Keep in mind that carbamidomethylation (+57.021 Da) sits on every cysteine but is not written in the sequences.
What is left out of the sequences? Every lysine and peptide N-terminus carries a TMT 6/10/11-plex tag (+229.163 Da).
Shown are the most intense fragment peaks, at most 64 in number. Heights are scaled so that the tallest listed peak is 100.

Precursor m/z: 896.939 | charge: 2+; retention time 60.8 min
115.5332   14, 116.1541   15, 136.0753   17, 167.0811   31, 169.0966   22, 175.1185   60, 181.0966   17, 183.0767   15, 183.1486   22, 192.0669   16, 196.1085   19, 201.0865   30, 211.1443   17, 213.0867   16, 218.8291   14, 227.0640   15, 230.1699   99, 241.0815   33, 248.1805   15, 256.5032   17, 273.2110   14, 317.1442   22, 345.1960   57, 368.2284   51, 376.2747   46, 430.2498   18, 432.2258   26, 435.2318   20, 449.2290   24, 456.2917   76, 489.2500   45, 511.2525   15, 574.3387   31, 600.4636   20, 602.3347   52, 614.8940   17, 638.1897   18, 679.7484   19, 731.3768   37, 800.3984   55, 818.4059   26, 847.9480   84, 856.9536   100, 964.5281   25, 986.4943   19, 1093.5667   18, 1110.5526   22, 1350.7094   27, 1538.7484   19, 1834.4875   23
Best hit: DSGLES[Phospho]PAAAEAPLR
P(correct): 0.99
Competing matches: none close
Modifications: phosphorylation on S6; Molecular formula: C70[13C]4H123N19[15N]O29P; Source protein: Ubiquitin carboxyl-terminal hydrolase MINDY-2 (MINDY2, Q8NBR6); Residues: 89-103; Taxon: Homo sapiens; Observed mass: 1791.863 Da
Interpreted peaks:
  169.0966 PA internal
  175.1185 y1+
  183.0767 AE-H2O internal
  183.1486 PL-CO internal
  201.0865 AE internal
  211.1443 PL internal
  230.1699 cleaved tag
  345.1960 b1+
  368.2284 y3-NH3+
  432.2258 b2+
  456.2917 y4+
  489.2500 b3+
  511.2525 PAAAEA internal
  574.3387 a4+
  602.3347 b4+
  731.3768 b5+
  800.3984 b6-H3PO4+
  847.9480 parent-H3PO4++
  1093.5667 y11-H3PO4+
  1110.5526 b10-H3PO4+
  1350.7094 y14-H3PO4+

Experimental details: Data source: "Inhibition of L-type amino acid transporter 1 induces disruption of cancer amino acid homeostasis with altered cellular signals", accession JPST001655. The biological source of the sample is Homo sapiens. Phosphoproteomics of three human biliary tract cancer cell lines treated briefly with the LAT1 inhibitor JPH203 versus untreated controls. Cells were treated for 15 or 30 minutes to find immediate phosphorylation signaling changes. Sample details: material: biliary tract cancer cells; strain: KKU-100; time: 30 min; extract: Fe(III)-IMAC phosphopeptide enrichment. Proteolytic enzyme: trypsin. What were the spectra measured on? Q Exactive.